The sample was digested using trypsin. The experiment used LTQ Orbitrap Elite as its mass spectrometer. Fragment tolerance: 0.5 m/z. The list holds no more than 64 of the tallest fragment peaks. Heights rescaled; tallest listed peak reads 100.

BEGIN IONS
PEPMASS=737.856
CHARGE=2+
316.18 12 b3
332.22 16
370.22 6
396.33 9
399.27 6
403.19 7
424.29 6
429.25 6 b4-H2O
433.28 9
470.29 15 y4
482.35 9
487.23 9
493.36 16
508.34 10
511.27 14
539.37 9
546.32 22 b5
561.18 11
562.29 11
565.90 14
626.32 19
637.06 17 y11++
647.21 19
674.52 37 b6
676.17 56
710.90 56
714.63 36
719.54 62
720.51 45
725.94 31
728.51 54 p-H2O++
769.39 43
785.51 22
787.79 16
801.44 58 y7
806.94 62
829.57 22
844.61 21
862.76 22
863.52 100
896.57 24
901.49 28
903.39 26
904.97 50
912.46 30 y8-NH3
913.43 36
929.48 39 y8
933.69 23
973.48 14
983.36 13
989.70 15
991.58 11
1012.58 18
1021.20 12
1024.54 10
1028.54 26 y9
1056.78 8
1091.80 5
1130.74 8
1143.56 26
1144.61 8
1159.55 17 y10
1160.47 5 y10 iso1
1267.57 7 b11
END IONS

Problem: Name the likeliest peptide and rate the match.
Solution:
#1 MAIMVQSPM(+15.99)FDGK(+4.03) (confidence 0.99)

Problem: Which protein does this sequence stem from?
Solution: Poly [ADP-ribose] polymerase 1 (PARP1, P09874), residues 35 to 47.

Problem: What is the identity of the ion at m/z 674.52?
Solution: That's b6 at m/z 674.52, in other words the first 6 residues (MAIMVQ), charge 1+.